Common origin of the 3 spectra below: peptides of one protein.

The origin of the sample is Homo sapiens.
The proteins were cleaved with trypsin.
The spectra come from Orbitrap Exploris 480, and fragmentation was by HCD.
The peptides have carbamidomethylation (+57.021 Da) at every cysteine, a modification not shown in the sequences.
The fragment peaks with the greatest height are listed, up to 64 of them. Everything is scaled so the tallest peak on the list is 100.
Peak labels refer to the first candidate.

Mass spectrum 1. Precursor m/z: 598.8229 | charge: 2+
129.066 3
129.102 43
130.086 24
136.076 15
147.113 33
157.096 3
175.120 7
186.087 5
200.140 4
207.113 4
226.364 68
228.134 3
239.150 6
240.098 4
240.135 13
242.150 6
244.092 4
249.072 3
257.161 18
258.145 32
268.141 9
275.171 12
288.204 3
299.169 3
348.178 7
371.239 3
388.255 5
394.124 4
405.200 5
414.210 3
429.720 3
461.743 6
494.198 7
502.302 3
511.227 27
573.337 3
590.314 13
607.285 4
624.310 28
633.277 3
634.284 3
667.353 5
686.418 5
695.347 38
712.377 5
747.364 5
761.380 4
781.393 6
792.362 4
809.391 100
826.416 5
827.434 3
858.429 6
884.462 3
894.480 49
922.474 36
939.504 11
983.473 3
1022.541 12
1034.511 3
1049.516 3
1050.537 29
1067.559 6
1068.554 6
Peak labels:
- y1 +K, 147.113
- y2 +Q, 275.171
- y3 +L, 388.255
- y4 +N, 502.302
- y5 +A, 573.337
- y6 +L, 686.418
- b2 +[-17.0265]-QR, 268.141
- b4 +QD, 511.227
- b5 +L, 624.310
- b6 +A, 695.347
- b6^2+, 348.178
- b7 +N, 809.391
- b7^2+, 405.200
- b8 +L, 922.474
- b8^2+, 461.743
- b9 +Q, 1050.537
- y1-H2O, 129.102
- y1-NH3, 130.086
- y2-H2O, 257.161
- y2-NH3, 258.145
- b4-NH3, 494.198
- b5-NH3, 607.285
- b7-NH3, 792.362
- a6, 667.353
- a7, 781.393
- a8, 894.480
- a9, 1022.541
- p-NH3^2+, 590.314
- internal AN, 186.087
- internal NL-CO, 200.140
- internal NL, 228.134
- internal LQ, 242.150
- internal QD, 244.092
Candidates: {"[-17.0265]-QRQDLANLQK": "99%"}

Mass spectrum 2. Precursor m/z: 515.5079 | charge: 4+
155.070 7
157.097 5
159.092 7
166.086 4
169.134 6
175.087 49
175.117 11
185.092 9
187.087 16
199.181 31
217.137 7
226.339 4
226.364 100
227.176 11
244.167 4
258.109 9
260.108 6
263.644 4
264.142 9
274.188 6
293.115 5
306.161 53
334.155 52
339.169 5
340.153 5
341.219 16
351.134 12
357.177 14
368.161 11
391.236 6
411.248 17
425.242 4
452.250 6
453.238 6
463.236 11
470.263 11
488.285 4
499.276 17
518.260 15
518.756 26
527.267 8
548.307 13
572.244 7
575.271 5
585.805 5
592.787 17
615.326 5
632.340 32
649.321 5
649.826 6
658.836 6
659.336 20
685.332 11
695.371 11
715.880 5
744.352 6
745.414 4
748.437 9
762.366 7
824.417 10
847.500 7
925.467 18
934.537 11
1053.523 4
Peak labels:
- y1 +R, 175.117
- y2 +V, 274.188
- y3 +H, 411.248
- y4 +H, 548.307
- y5 +F, 695.371
- y6 +E, 824.417
- y7 +T, 925.467
- y7^2+, 463.236
- y8 +Q, 1053.523
- y8^2+, 527.267
- y9^2+ +M, 592.787
- y10^2+ +L, 649.321
- b2 +QE, 258.109
- b3 +V, 357.177
- b4 +I, 470.263
- b6 +YE, 762.366
- y8-H2O^2+, 518.260
- y8-NH3^2+, 518.756
- b3-H2O, 339.169
- b3-NH3, 340.153
- b4-H2O, 452.250
- b4-NH3, 453.238
- b6-H2O, 744.352
- y10^2+ iso1, 649.826
Candidates: {"QEVIYELMQTEFHHVR": "99%"}

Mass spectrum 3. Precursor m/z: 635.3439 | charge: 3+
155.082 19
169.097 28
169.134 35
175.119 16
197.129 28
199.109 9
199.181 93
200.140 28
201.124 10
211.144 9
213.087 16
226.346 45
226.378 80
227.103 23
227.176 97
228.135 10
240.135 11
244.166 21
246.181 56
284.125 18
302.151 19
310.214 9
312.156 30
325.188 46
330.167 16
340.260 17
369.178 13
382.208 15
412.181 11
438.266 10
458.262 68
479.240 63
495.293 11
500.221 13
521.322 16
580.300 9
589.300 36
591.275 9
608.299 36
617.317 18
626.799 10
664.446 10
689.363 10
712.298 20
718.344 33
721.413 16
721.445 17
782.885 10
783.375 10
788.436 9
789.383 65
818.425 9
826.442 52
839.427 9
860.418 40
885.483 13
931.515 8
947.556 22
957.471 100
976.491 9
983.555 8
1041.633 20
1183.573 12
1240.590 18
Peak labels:
- y2 +VK, 246.181
- y4 +PD, 458.262
- y5 +M, 589.300
- y6 +E, 718.344
- y7 +A, 789.383
- y8 +A, 860.418
- y9 +P, 957.471
- y9^2+, 479.240
- y11 +PE, 1183.573
- y12 +G, 1240.590
- y15^2+ +PVQ, 782.885
- y16^2+ +L, 839.427
- b2 +II, 227.176
- b3 +L, 340.260
- b6 +PVQ, 664.446
- b9 +GPE, 947.556
- a2, 199.181
- internal GP, 155.082
- internal PA, 169.097
- internal PV-CO, 169.134
- internal PV, 197.129
- internal PE-CO, 199.109
- internal LP, 211.144
- internal PD, 213.087
- internal PE, 227.103
- internal PAA, 240.135
- internal GPE, 284.125
- internal LPV, 310.214
- internal PDV, 312.156
- internal EPAA, 369.178
- internal QGPE, 412.181
- internal PAAEM, 500.221
Candidates: {"IILPVQGPEPAAEMPDVK": "99%"}
Another precursor seems to contribute: NIPGITLLNVSK (2+), giving b2 228.135, b3 325.188, b4 382.208, b5 495.293, y10 1041.633

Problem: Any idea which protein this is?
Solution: A-kinase anchor protein 13 (AKAP13, Q12802).